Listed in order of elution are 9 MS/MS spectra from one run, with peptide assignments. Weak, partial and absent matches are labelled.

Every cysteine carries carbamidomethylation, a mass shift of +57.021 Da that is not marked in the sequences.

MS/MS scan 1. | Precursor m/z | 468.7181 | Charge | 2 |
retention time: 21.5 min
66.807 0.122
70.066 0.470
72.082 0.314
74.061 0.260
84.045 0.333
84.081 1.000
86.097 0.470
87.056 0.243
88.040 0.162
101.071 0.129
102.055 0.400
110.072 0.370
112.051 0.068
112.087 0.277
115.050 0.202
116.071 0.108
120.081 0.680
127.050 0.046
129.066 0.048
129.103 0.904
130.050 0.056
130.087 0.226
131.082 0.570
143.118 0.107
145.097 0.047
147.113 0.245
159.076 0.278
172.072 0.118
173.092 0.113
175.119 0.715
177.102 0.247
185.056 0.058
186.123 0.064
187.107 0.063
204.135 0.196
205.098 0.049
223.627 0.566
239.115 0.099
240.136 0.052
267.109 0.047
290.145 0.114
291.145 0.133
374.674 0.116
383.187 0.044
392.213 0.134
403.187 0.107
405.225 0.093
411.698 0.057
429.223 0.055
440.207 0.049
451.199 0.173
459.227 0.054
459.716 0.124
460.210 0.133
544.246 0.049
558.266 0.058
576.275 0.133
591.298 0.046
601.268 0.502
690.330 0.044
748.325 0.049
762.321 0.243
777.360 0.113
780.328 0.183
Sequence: none found

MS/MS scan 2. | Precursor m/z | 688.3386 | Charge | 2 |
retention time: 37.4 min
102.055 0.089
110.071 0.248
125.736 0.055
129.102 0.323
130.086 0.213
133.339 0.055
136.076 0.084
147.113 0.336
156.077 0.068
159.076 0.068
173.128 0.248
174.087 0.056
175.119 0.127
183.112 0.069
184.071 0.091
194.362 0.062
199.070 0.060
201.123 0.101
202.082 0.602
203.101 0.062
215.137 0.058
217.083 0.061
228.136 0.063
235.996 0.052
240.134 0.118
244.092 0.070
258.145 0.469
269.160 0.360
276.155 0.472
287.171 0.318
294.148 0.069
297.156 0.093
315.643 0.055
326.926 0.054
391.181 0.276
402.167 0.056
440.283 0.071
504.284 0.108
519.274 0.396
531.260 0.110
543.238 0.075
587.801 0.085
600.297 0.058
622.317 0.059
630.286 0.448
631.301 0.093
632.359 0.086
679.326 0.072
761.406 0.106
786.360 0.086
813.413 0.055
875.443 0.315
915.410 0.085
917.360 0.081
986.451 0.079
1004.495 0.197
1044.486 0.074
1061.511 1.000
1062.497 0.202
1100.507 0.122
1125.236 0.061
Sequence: no peptide assigned

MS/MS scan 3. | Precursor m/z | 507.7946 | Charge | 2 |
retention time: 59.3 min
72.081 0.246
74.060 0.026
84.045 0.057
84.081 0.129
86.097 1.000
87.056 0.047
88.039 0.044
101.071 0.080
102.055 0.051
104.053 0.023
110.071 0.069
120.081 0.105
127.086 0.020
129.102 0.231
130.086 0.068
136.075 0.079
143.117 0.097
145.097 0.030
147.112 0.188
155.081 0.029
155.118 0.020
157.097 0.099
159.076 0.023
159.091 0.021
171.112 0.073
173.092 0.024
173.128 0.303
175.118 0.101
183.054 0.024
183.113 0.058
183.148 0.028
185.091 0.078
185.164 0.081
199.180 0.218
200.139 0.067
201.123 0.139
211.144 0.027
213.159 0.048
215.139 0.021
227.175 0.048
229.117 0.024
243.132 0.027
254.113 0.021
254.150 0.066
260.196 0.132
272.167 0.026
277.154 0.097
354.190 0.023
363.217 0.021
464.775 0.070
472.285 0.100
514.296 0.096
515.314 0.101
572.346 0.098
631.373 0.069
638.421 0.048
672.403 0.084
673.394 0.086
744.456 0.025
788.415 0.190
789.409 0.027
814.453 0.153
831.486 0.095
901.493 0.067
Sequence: ILDSAPTGIK
ID confidence: more likely than not
Alternatives: ILDVAQDLK (less likely)
Different peptides fit this precursor.
Peak labels under the best match:
72.081 0.246 [none]
74.060 0.026 [immonium T]
84.045 0.057 [none]
84.081 0.129 [immonium K-NH3]
86.097 1.000 [immonium L/I]
87.056 0.047 [none]
88.039 0.044 [immonium D]
101.071 0.080 [none]
102.055 0.051 [none]
104.053 0.023 [none]
110.071 0.069 [none]
120.081 0.105 [none]
127.086 0.020 [none]
129.102 0.231 [y1-H2O]
130.086 0.068 [y1-NH3]
136.075 0.079 [none]
143.117 0.097 [none]
145.097 0.030 [none]
147.112 0.188 [y1]
155.081 0.029 [none]
155.118 0.020 [none]
157.097 0.099 [none]
159.076 0.023 [none]
159.091 0.021 [none]
171.112 0.073 [none]
173.092 0.024 [none]
173.128 0.303 [none]
175.118 0.101 [none]
183.054 0.024 [none]
183.113 0.058 [none]
183.148 0.028 [none]
185.091 0.078 [none]
185.164 0.081 [none]
199.180 0.218 [a2]
200.139 0.067 [none]
201.123 0.139 [none]
211.144 0.027 [none]
213.159 0.048 [none]
215.139 0.021 [none]
227.175 0.048 [b2]
229.117 0.024 [none]
243.132 0.027 [none]
254.113 0.021 [none]
254.150 0.066 [none]
260.196 0.132 [y2]
272.167 0.026 [none]
277.154 0.097 [none]
354.190 0.023 [none]
363.217 0.021 [none]
464.775 0.070 [none]
472.285 0.100 [none]
514.296 0.096 [none]
515.314 0.101 [y5]
572.346 0.098 [none]
631.373 0.069 [none]
638.421 0.048 [none]
672.403 0.084 [none]
673.394 0.086 [y7]
744.456 0.025 [none]
788.415 0.190 [y8]
789.409 0.027 [none]
814.453 0.153 [none]
831.486 0.095 [none]
901.493 0.067 [y9]

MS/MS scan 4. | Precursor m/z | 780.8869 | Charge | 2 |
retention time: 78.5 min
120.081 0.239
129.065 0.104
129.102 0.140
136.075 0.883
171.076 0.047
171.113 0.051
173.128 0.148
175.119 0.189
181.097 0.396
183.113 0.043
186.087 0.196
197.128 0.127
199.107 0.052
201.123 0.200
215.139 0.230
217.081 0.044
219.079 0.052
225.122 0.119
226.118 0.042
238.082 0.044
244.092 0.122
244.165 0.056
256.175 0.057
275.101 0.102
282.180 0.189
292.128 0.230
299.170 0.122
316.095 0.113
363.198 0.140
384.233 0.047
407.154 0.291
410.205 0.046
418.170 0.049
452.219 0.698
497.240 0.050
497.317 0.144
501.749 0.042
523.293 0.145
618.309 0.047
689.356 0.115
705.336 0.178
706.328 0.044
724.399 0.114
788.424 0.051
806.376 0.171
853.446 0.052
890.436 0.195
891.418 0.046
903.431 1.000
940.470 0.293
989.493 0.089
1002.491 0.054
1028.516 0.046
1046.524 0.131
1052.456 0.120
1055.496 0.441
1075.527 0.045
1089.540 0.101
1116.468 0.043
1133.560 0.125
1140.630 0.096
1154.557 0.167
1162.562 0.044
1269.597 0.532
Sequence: not identified

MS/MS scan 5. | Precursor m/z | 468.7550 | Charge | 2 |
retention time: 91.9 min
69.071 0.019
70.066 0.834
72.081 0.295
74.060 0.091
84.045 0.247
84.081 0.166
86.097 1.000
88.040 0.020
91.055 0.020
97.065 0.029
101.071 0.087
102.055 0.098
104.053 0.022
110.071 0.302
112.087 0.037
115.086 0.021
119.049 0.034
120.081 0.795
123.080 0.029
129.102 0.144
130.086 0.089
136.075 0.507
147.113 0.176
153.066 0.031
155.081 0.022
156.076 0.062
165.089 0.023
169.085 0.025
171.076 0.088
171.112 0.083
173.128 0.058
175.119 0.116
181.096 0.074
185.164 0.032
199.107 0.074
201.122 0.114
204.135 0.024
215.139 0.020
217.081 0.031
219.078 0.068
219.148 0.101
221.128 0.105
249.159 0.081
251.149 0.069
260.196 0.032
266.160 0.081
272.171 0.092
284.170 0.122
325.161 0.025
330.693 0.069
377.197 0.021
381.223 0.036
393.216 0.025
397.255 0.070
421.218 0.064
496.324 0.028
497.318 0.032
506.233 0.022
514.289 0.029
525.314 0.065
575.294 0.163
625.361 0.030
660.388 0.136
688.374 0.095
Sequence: unknown

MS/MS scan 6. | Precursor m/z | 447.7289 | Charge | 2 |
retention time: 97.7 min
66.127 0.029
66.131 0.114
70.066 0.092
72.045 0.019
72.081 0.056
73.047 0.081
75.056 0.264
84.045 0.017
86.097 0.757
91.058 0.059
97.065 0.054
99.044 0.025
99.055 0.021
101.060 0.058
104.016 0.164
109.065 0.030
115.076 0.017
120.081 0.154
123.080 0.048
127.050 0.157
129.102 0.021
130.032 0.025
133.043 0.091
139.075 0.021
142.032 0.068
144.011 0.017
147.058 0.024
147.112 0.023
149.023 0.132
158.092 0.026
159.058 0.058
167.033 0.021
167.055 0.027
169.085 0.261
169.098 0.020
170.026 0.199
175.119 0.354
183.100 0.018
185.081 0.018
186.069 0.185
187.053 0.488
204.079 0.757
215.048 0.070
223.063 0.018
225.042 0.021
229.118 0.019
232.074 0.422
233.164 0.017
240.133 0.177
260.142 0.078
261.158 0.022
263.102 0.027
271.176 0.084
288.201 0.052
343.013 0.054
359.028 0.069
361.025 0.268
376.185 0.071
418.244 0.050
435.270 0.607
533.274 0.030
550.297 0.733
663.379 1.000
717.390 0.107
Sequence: no peptide assigned

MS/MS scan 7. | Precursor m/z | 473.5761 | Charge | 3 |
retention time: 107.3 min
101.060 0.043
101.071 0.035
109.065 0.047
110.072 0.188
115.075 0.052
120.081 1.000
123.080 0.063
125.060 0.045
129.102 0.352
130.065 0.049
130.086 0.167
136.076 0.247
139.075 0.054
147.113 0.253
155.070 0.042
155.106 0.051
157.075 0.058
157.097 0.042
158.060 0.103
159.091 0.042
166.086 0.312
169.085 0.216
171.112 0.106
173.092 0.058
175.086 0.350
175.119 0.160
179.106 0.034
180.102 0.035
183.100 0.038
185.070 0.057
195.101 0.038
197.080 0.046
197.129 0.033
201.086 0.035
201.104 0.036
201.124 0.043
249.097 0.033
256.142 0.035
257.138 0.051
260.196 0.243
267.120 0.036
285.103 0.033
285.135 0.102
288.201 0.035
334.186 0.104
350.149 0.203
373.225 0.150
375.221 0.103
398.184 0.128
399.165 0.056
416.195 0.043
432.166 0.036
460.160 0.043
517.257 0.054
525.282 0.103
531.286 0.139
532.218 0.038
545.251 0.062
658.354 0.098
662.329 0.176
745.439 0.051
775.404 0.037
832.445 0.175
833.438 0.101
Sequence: none found

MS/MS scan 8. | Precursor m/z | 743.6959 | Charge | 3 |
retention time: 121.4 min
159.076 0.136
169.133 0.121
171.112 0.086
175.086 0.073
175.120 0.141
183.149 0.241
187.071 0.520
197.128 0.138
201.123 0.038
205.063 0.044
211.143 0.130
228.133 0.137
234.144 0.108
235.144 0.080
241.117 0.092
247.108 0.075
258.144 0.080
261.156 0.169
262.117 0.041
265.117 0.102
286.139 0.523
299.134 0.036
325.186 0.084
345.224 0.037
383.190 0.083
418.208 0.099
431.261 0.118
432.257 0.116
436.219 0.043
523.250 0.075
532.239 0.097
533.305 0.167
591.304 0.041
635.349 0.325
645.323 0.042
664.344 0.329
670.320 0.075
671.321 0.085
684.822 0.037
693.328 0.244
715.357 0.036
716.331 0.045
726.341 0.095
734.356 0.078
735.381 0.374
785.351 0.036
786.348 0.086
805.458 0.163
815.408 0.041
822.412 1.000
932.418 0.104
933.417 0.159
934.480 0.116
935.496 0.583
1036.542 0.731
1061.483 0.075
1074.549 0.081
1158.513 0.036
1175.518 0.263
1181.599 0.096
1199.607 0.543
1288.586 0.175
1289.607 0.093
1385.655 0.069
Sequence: LNIKMQSYNPEGESSGRYR
ID confidence: less likely
Peak labels:
159.076 0.136 [none]
169.133 0.121 [none]
171.112 0.086 [none]
175.086 0.073 [none]
175.120 0.141 [y1]
183.149 0.241 [none]
187.071 0.520 [none]
197.128 0.138 [none]
201.123 0.038 [none]
205.063 0.044 [none]
211.143 0.130 [none]
228.133 0.137 [b2]
234.144 0.108 [none]
235.144 0.080 [none]
241.117 0.092 [none]
247.108 0.075 [none]
258.144 0.080 [none]
261.156 0.169 [none]
262.117 0.041 [none]
265.117 0.102 [none]
286.139 0.523 [none]
299.134 0.036 [none]
325.186 0.084 [none]
345.224 0.037 [none]
383.190 0.083 [none]
418.208 0.099 [none]
431.261 0.118 [none]
432.257 0.116 [none]
436.219 0.043 [none]
523.250 0.075 [none]
532.239 0.097 [none]
533.305 0.167 [none]
591.304 0.041 [none]
635.349 0.325 [none]
645.323 0.042 [none]
664.344 0.329 [none]
670.320 0.075 [none]
671.321 0.085 [none]
684.822 0.037 [none]
693.328 0.244 [none]
715.357 0.036 [none]
716.331 0.045 [none]
726.341 0.095 [none]
734.356 0.078 [none]
735.381 0.374 [none]
785.351 0.036 [none]
786.348 0.086 [none]
805.458 0.163 [none]
815.408 0.041 [none]
822.412 1.000 [none]
932.418 0.104 [none]
933.417 0.159 [none]
934.480 0.116 [none]
935.496 0.583 [none]
1036.542 0.731 [none]
1061.483 0.075 [none]
1074.549 0.081 [b9-H2O]
1158.513 0.036 [none]
1175.518 0.263 [none]
1181.599 0.096 [none]
1199.607 0.543 [none]
1288.586 0.175 [none]
1289.607 0.093 [none]
1385.655 0.069 [none]

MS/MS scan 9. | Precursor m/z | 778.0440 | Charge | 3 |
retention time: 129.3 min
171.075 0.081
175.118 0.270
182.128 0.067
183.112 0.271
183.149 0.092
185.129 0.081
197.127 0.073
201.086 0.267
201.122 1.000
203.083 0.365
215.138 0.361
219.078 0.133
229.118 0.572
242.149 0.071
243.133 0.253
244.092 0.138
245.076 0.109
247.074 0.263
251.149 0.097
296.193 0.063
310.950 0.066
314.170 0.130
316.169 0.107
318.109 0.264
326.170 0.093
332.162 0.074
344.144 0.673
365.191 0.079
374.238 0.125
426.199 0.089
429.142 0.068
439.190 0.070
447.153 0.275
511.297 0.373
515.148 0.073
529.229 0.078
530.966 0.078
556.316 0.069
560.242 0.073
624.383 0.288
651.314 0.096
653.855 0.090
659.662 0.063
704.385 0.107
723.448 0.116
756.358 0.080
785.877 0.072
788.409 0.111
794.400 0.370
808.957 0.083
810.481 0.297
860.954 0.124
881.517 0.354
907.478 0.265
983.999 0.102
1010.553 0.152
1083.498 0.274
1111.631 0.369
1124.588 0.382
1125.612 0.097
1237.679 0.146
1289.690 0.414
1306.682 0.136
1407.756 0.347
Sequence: no confident match

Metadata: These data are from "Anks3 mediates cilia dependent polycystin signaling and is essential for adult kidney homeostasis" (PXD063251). This one is from Mus musculus. Conditions of this sample: strain: Pkd1 flox/flox; Pax8rtTA; TetOCre; material: primary kidney cell culture; extract: anti-Anks3 immunoprecipitate, 75 kDa gel band. Digestion enzyme: trypsin. Run on Q Exactive Plus.